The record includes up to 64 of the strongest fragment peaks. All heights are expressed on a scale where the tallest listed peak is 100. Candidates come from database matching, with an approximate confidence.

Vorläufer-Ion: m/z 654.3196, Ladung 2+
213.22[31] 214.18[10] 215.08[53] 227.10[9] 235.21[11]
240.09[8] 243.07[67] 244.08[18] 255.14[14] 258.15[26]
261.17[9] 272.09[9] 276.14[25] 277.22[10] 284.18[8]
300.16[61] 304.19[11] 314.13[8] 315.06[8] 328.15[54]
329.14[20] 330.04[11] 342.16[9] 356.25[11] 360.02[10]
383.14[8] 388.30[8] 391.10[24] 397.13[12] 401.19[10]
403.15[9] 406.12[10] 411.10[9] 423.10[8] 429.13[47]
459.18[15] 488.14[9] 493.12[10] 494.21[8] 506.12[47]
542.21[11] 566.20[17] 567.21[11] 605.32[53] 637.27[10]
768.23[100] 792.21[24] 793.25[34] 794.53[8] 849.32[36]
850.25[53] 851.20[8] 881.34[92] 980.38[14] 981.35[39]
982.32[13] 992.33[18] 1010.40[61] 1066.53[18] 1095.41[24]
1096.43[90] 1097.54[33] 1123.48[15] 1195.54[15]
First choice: LVDMGPEYLDR
Certainty: near certain, 99%
Mods: none | Precursor error: +1.5 ppm | Matched intensity: 19% | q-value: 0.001 | Protein: Glycine betaine/carnitine/choline transport ATP-binding protein OpuCA (opuCA, O34992) | Observed mass: 1306.625 Da | Residues whose order the peaks leave open: L1-V2, P6-E7, L9-R11
Identified fragments: b(2) = 213.22, y(2)-H2O = 272.09, a(3) = 300.16, b(3) = 328.15, y(3) = 403.15, b(4) = 459.18, y(4) = 566.20, y(6) = 792.21, y(7) = 849.32, y(8) = 980.38, y(9) = 1095.41

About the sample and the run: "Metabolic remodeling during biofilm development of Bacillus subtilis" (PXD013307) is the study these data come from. The sample was obtained from Bacillus subtilis subsp. subtilis NCIB 3610 = ATCC 6051 = DSM 10. The sample: strain: NCIB 3610; material: pellicle biofilm cells; time: 28 h. Peptides were produced with trypsin as the protease. Fragmentation | HCD. Fragments were measured at unit resolution, so match them within 0.5 m/z.